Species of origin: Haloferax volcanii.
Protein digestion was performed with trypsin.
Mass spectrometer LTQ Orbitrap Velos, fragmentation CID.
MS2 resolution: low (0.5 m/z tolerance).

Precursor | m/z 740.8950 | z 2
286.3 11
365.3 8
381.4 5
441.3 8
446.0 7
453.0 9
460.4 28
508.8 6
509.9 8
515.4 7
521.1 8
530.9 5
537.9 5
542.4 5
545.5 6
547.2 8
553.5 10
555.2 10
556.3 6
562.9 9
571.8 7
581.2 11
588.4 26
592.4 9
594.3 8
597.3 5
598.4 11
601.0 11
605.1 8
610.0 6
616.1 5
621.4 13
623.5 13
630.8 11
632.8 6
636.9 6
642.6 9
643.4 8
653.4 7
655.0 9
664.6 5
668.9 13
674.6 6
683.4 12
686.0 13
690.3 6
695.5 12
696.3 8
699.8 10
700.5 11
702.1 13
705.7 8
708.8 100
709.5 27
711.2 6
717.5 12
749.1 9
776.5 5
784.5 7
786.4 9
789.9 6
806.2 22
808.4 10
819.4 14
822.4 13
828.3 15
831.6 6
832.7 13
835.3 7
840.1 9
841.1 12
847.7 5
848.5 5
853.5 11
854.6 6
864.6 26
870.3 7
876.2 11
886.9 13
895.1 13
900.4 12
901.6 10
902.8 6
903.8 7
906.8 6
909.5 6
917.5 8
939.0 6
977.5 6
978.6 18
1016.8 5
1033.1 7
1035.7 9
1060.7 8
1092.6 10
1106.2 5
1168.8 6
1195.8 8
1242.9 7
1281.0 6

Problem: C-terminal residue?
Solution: Arginine (R).

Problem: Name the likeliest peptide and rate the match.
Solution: ATLAM[Oxidation]LFEKPSTR (prob. 0.99)

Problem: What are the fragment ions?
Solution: 460.4 (y4), 588.4 (y5), 717.5 (y6), 864.6 (y7), 977.5 (y8), 562.9 (y9(2+)), 1195.8 (y10), 598.4 (y10(2+)), 655.0 (y11(2+)), 705.7 (y12(2+)), 286.3 (b3), 700.5 (y6-NH3)

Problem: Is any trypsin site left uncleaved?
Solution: There are none.

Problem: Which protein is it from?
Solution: Ornithine carbamoyltransferase (argF, A0A8T5C211), residues 40 to 52.

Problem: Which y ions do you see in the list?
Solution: y4, y5, y6, y7, y8, y9, y10, y11 and y12.

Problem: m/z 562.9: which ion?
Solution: The peak at m/z 562.9 is assigned to y9(2+), which represents the last 9 residues (MLFEKPSTR), charge 2+.